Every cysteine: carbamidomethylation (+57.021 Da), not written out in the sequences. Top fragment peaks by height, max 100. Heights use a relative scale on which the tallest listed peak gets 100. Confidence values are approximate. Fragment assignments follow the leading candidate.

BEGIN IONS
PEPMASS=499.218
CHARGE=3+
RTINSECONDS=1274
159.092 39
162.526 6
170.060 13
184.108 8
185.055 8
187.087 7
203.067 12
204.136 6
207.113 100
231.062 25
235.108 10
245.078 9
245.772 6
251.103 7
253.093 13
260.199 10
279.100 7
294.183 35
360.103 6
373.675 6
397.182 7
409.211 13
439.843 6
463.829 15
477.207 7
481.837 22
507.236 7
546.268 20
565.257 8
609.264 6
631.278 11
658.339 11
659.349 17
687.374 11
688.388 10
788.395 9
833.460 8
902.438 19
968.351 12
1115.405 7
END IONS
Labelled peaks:
  203.067 int DD-CO
  207.113 a2
  231.062 int DD
  235.108 b2
  245.078 int DE
  251.103 int YD-CO
  253.093 int HD
  279.100 int YD
  294.183 y2
  360.103 int DDE
  409.211 y3
  507.236 y8-H2O++
  546.268 y4
  631.278 y10++
  659.349 y5
  788.395 y6
  902.438 y7
Putative IDs:
1. AYDDENELHDFK, 99%
PTMs: none
Formula: C65H90N16O25
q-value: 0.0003
Precursor neutral mass: 1494.632 Da
Residues whose order the peaks leave open: A1-Y2, D3-E5, F11-K12

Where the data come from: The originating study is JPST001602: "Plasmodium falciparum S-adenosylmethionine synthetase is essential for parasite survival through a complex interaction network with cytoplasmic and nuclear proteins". Recorded for this sample: organism: Plasmodium falciparum; strain: NF54; extract: streptavidin pull-down of biotinylated proteins; method: nanoLC-MS/MS Orbitrap Exploris 480 DDA positive mode. Cleaved with trypsin. Frag. method: HCD.